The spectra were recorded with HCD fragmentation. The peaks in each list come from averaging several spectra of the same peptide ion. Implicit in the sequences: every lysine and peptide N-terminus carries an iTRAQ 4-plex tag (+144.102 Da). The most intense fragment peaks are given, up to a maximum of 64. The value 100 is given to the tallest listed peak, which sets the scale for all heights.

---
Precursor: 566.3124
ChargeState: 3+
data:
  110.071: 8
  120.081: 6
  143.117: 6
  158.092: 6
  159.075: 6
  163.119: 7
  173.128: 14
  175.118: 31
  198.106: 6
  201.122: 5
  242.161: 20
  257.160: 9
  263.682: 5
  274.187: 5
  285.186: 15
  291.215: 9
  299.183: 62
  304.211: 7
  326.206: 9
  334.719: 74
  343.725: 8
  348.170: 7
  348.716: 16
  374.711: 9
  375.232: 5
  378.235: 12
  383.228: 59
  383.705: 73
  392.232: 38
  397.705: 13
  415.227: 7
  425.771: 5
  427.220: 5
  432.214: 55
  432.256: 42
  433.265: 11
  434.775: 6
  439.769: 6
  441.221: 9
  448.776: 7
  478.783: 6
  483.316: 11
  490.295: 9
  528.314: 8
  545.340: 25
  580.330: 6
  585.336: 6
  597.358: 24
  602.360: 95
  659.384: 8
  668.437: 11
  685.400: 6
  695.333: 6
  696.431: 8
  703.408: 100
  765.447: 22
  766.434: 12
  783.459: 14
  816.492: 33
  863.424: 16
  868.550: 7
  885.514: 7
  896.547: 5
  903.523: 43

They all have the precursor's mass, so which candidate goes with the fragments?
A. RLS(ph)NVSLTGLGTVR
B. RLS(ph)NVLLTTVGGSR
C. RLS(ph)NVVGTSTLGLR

Choice A (RLS(ph)NVSLTGLGTVR). How many b and y ions does each candidate match? 13 for A, 5 for B and 5 for C.

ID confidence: 0.99
Fragment annotation:
703.41 → y7
602.36 → y6
299.18 → b4-98(2+)
432.21 → b6-18(2+)
903.52 → y9
432.26 → y4
392.23 → b6-98(2+)
816.49 → y8
175.12 → y1
545.34 → y5
597.36 → b4-98
242.16 → b3-98(2+)
348.72 → b5-98(2+)
863.42 → b6-18
173.13 → int SL-28
783.46 → b6-98
397.71 → b5(2+)
483.32 → b3-98
433.27 → y4 13C
441.22 → b6(2+)
257.16 → y2-17
696.43 → b5-98
528.31 → y5-17
448.78 → b7-98(2+)
885.51 → y9-18
415.23 → y4-17
348.17 → b4(2+)
695.33 → b4
685.40 → y7-18
158.09 → y1-17
585.34 → y6-17
159.08 → int TG
375.23 → y3
274.19 → y2
896.55 → b7-98
201.12 → int SL